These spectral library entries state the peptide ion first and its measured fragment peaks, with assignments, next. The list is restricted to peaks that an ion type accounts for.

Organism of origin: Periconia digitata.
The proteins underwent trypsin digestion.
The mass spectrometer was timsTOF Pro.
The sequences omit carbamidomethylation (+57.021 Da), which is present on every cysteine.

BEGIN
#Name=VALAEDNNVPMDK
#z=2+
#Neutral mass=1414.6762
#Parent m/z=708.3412
MZ|Height (%)|ion
262.136|3|y2
284.193|6|b3
355.231|3|b4
490.227|100|y4
558.239|3|y10-NH3++
589.297|8|y5
703.346|3|y6
817.384|9|y7
827.387|26|b8
909.427|3|b9-NH3
926.450|30|b9
932.411|29|y8
1061.448|13|y9
1132.492|27|y10
1245.576|48|y11
1415.682|36|p
END
Probability correct: 99%

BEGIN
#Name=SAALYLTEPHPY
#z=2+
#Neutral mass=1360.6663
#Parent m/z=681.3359
MZ|Height (%)|ion
230.109|9|b3
279.127|3|y2
325.184|2|b4-H2O
343.195|6|b4
416.190|3|y3
478.266|5|a5
488.243|7|b5-H2O
506.256|13|b5
513.240|38|y4
557.781|2|y9-H2O++
566.778|3|y9++
619.339|6|b6
624.271|2|y5-H2O
642.285|9|y5
672.319|2|p-H2O++
702.382|2|b7-H2O
720.385|4|b7
725.317|5|y6-H2O
743.328|78|y6
838.406|6|y7-H2O
849.432|2|b8
856.416|74|y7
1019.477|100|y8
1132.560|25|y9
1203.609|10|y10
END
Probability correct: 99%

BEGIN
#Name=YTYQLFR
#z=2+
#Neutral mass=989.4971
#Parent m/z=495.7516
MZ|Height (%)|ion
237.122|4|a2
265.117|3|b2
292.128|4|internal YQ
322.183|3|y2
389.216|1|internal QLF
435.273|2|y3
487.236|2|p-NH3++
546.291|19|y4-NH3
563.321|33|y4
726.391|100|y5
827.436|94|y6
END
Probability correct: 98%